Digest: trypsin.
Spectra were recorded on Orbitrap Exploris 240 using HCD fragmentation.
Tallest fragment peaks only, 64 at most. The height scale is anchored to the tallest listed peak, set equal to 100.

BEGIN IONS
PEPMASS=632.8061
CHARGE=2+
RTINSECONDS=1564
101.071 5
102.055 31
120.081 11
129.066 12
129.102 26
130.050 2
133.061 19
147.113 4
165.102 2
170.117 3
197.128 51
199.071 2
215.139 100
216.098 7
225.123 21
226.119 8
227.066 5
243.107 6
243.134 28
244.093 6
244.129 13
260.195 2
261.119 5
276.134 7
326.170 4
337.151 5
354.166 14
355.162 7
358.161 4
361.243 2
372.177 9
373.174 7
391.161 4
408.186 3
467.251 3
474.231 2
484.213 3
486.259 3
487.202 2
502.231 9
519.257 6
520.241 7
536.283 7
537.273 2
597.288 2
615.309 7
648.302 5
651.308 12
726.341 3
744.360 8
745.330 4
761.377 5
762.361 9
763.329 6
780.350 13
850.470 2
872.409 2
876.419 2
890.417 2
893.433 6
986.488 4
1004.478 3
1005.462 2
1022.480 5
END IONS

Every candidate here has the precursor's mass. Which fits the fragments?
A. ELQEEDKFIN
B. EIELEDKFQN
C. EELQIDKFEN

Answer: B

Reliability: 99%
Peaks accounted for: a2 215.139, a1 102.055, b2 243.134, b2-18 225.123, y1 133.061, b3-18 354.166, int. DK 244.129, y6 780.350, y5 651.308, imm F 120.081, b3 372.177, int. FQ 276.134, int. EDKF 520.241, int. EDK 373.174, y4 536.283, int. EDK-18 355.162, y7 893.433, y2-17 244.093, y6-17 763.329, y4-17 519.257, y2-18 243.107, y2 261.119, imm Q 101.071, y8 1022.480, y3-17 391.161, b8-18 986.488, int. LED 358.161, int. LEDK 486.259, y3 408.186, b8 1004.478, b4-18 467.251, y8-17 1005.462, y7-17 876.419, int. ELED 487.202